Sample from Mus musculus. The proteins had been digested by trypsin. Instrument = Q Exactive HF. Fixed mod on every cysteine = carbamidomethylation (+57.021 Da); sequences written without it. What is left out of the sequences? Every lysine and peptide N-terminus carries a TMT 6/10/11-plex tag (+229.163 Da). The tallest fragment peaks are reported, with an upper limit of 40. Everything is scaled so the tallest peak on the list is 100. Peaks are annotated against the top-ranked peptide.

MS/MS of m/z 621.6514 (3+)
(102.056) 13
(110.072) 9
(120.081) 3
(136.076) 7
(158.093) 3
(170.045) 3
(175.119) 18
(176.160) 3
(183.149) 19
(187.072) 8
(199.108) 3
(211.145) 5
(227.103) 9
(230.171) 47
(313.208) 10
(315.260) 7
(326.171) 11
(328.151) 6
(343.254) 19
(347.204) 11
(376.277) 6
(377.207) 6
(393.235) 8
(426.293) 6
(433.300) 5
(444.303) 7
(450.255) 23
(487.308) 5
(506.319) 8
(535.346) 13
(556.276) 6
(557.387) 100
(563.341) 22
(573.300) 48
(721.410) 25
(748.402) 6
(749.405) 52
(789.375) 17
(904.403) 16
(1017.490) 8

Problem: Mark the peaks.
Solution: {"175.12": "y1", "347.20": "y3", "573.30": "y5", "789.38": "y7", "904.40": "y8", "1017.49": "y9", "393.24": "b1", "450.26": "b2", "563.34": "b3", "749.41": "b5", "158.09": "y1-NH3", "556.28": "y5-NH3", "535.35": "a3", "721.41": "a5", "183.15": "int PL-CO", "187.07": "int GE", "199.11": "int EP-CO", "211.15": "int PL", "227.10": "int EP", "326.17": "int PLD", "328.15": "int PET", "102.06": "imm(E)", "136.08": "imm(Y)", "230.17": "tag ion"}

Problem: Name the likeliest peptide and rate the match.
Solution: {"YGIGEPLDSEPETAR": "99%"}